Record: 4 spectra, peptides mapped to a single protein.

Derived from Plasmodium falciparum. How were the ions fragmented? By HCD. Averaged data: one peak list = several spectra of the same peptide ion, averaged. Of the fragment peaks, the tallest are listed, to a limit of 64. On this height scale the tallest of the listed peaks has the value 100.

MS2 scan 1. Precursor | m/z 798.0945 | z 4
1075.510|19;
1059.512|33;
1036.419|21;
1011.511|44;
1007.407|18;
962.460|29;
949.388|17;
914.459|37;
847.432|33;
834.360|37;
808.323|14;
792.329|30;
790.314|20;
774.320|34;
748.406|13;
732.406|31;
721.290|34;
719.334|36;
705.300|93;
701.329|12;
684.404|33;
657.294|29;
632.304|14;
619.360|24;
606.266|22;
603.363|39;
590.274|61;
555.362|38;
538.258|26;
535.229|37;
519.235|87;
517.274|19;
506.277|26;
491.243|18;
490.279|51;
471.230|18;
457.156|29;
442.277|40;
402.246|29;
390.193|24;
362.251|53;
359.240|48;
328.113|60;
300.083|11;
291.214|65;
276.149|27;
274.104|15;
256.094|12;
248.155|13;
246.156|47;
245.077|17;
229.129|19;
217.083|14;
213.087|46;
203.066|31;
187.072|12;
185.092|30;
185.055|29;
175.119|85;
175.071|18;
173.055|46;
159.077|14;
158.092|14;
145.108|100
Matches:
1. (+144.10)-MNEADSADSDDEK(+144.10)DSDTPDDELMISR, probability 99%
Explained peaks: tag ion at 145.11, y1-NH3+ at 158.09, y1+ at 175.12, a1+ at 248.16, int(ADS-H2O) at 256.09, int(ADS) at 274.10, b1+ at 276.15, int(PDD) at 328.11, b2+ at 390.19, int(PDDE) at 457.16, a3+ at 491.24, y4+ at 506.28, int(DEK(+144.10)) at 517.27, b3+ at 519.24, y9++ at 538.26, b4+ at 590.27, y5+ at 619.36, y15+++ at 632.30, b5+ at 705.30, y6+ at 748.41, b6-H2O+ at 774.32, b6+ at 792.33, b16++ at 1007.41, y9+ at 1075.51

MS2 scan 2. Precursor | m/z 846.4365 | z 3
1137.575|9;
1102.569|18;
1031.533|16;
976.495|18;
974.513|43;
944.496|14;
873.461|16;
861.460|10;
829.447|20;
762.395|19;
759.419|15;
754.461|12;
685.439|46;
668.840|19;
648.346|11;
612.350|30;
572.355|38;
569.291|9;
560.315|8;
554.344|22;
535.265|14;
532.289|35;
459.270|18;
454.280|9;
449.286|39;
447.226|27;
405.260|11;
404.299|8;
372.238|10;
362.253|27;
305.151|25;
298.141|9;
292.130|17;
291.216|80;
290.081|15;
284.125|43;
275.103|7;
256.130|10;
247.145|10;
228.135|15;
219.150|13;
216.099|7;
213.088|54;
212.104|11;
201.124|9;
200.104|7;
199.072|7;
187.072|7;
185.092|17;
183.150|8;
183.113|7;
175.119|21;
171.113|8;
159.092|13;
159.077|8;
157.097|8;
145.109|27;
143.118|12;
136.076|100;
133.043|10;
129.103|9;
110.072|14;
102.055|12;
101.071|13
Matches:
1. (+144.10)-NLSLLC(+57.02)EYQAVASANFYSAK(+144.10), probability 99%
Explained peaks: Imm-Q at 101.07, Imm-E at 102.06, Imm-C(cam) at 133.04, Imm-Y at 136.08, int(AV-CO) at 143.12, tag ion at 145.11, int(AS) at 159.08, int(AV) at 171.11, int(LS-H2O) at 183.11, int(QA) at 200.10, int(LS) at 201.12, int(C(+57.02)E) at 290.08, y1+ at 291.22, int(YQ) at 292.13, y2+ at 362.25, b2+ at 372.24, y3+ at 449.29, b3+ at 459.27, b4-H2O+ at 554.34, b4+ at 572.36, y4+ at 612.35, b5+ at 685.44, y5+ at 759.42, y6+ at 873.46, y7+ at 944.50, b7+ at 974.51, y8+ at 1031.53, y9+ at 1102.57, b8+ at 1137.58

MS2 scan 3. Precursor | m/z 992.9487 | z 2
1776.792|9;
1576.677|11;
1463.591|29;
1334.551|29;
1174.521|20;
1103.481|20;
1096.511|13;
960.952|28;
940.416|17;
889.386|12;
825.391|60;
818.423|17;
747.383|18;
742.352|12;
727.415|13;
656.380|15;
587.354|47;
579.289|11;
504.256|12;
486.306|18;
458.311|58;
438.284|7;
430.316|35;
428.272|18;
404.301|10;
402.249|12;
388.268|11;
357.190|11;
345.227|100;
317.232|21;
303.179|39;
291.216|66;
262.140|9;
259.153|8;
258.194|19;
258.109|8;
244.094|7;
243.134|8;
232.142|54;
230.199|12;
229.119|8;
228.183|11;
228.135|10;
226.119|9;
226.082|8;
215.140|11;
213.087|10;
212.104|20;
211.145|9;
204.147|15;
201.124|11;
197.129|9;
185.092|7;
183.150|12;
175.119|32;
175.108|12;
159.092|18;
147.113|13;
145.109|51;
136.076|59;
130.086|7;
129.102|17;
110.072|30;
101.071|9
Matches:
1. (+144.10)-SLIEC(+57.02)AYDM(+15.99)YFEQR, probability 99%
Explained peaks: Imm-Q at 101.07, Imm-Y at 136.08, tag ion at 145.11, y1+ at 175.12, a1+ at 204.15, int(IE-CO) at 215.14, b1+ at 232.14, int(IE) at 243.13, int(EQ) at 258.11, y2+ at 303.18, a2+ at 317.23, b2+ at 345.23, a3+ at 430.32, b3+ at 458.31, y4+ at 579.29, b4+ at 587.35, y5+ at 742.35, b5+ at 747.38, b6+ at 818.42, y6-CH4SO+ at 825.39, y6+ at 889.39, y7-CH4SO+ at 940.42, precursor-CH4SO++ at 960.95, b8+ at 1096.51, y8-CH4SO+ at 1103.48, y9-CH4SO+ at 1174.52, y10-CH4SO+ at 1334.55, y11-CH4SO+ at 1463.59, y12-CH4SO+ at 1576.68

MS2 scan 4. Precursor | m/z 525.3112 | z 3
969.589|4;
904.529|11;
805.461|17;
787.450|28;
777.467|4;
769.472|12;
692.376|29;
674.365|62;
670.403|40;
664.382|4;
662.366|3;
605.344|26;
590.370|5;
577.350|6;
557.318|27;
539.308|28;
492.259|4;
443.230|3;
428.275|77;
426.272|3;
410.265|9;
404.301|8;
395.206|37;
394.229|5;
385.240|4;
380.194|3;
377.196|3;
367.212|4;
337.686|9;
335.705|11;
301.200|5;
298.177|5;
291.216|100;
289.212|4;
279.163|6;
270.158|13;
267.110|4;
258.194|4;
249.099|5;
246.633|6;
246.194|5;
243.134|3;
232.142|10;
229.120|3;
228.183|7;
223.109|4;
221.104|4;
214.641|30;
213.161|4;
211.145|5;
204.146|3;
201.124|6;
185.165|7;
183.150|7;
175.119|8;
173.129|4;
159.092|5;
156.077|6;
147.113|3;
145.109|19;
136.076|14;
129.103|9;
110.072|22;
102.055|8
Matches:
1. (+144.10)-SYPLSLVLEHK(+144.10), probability 99%
Explained peaks: Imm-E at 102.06, Imm-H at 110.07, Imm-Y at 136.08, tag ion at 145.11, int(LS-CO) at 173.13, int(PL-CO) at 183.15, int(LV-CO) at 185.17, int(LS) at 201.12, a1+ at 204.15, int(PL) at 211.15, int(LV) at 213.16, y2++ at 214.64, b1+ at 232.14, int(LE) at 243.13, int(EH-H2O) at 249.10, int(EH) at 267.11, y3-H2O++ at 270.16, y3++ at 279.16, y1+ at 291.22, int(PLS) at 298.18, y4++ at 335.71, a2+ at 367.21, b2-H2O+ at 377.20, int(LEH) at 380.19, y5++ at 385.24, b2+ at 395.21, y2-H2O+ at 410.27, y2+ at 428.28, b3+ at 492.26, y3-H2O+ at 539.31, y3+ at 557.32, a4+ at 577.35, y9++ at 590.37, b4+ at 605.34, a5+ at 664.38, y4+ at 670.40, b5-H2O+ at 674.37, b5+ at 692.38, y5+ at 769.47, a6+ at 777.47, b6-H2O+ at 787.45, b6+ at 805.46, b7+ at 904.53, y7+ at 969.59

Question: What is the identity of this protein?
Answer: Cytoadherence-linked asexual protein 3.1 (CLAG3.1, O77310).

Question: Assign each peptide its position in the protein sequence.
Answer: SYPLSLVLEHK (714-724), SLIECAYDMYFEQR (773-786), NLSLLCEYQAVASANFYSAK (1058-1077), MNEADSADSDDEKDSDTPDDELMISR (1390-1415).

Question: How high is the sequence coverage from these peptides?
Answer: The protein has 1417 residues and they cover 71 of them (5%).